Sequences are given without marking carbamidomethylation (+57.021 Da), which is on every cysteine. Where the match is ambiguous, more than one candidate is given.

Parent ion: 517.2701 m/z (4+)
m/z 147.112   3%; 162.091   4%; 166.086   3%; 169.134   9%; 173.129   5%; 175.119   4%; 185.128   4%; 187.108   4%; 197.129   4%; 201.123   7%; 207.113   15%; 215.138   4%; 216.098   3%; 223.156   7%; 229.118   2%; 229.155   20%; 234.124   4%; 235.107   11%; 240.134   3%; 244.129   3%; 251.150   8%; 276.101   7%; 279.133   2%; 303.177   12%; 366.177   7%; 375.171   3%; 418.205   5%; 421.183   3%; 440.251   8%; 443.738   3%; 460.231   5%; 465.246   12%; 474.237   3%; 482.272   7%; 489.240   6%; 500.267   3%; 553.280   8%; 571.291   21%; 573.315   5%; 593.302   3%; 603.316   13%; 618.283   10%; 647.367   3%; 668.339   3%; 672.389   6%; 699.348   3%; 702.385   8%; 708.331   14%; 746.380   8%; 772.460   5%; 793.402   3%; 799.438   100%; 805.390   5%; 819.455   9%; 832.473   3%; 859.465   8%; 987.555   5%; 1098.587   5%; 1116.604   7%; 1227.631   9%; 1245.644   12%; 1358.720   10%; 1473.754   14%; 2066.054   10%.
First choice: HIDVQDLEEKLKEADGAR (very high)
Modifications: none | Calculated mass: 2065.0440 Da | Share of listed intensity explained: 33% | Backbone bonds with an ion: 15 of 17 | From protein: Aminotransferase class I/classII large domain-containing protein (NEMVEDRAFT_v1g113623, A7SCT4) | Location: 169-186
Assigned peaks:
b6 708.331
y13 1473.754
y11 1245.644
y3 303.177
b4 465.246
y12 1358.720
y6 618.283
prec 2066.054
y11-18 1227.631
y7 746.380
y8 859.465
b2 251.150
a2 223.156
y10 1116.604
b3 366.177
y5 489.240
y10-18 1098.587
y4 418.205
y9 987.555
y1 175.119
b5 593.302

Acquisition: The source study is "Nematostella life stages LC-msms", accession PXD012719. The analysed material came from Nematostella vectensis. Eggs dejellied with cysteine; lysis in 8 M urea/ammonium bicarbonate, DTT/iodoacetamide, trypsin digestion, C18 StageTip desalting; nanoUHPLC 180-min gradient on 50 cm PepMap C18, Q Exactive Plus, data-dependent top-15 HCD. The proteins were cleaved with trypsin. Note that fragments of known charge are reported as if singly charged.